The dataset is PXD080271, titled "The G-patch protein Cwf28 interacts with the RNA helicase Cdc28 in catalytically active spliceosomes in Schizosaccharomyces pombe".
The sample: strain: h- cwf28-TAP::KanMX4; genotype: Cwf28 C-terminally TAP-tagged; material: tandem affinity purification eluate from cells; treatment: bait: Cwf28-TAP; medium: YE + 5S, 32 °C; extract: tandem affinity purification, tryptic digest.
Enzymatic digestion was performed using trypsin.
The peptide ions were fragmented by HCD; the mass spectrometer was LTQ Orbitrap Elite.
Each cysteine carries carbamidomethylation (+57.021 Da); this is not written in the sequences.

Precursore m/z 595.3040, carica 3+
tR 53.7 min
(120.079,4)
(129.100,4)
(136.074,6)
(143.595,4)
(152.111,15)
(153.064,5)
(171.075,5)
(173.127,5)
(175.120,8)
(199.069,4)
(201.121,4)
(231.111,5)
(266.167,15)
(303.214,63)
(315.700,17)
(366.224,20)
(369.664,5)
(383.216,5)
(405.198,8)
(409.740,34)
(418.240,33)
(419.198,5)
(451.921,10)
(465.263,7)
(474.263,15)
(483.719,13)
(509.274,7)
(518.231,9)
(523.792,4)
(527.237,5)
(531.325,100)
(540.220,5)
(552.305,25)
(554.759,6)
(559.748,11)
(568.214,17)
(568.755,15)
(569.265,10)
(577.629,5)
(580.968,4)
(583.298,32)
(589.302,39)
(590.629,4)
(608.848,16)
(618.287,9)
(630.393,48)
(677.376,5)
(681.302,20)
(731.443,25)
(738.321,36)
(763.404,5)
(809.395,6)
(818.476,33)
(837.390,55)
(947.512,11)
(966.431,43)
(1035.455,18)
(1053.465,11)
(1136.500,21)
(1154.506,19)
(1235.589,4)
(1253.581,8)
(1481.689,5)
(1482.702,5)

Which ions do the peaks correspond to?
175.120 -> y1, 303.214 -> y2, 152.111 -> y2++, 418.240 -> y3, 531.325 -> y4, 266.167 -> y4++, 630.393 -> y5, 315.700 -> y5++, 731.443 -> y6, 366.224 -> y6++, 818.476 -> y7, 409.740 -> y7++, 947.512 -> y8, 474.263 -> y8++, 523.792 -> y9++, 552.305 -> y10++, 608.848 -> y11++, 677.376 -> y12++, 763.404 -> y14++, 509.274 -> y14+++, 568.214 -> b5, 681.302 -> b6, 738.321 -> b7, 369.664 -> b7++, 837.390 -> b8, 419.198 -> b8++, 966.431 -> b9, 483.719 -> b9++, 1053.465 -> b10, 527.237 -> b10++, 1154.506 -> b11, 1253.581 -> b12, 1481.689 -> b14, 143.595 -> y2-NH3++, 1035.455 -> b10-H2O, 518.231 -> b10-H2O++, 1136.500 -> b11-H2O, 568.755 -> b11-H2O++, 618.287 -> b12-H2O++, 231.111 -> a2, 540.220 -> a5, 809.395 -> a8, 589.302 -> parent-H2O+++, 173.127 -> internal TV-CO, 201.121 -> internal TV, 120.079 -> imm(F), 1482.702 -> b14 iso1

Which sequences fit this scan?
(pyro)-QFGDHLGVESTVLDKR (prob. 0.99)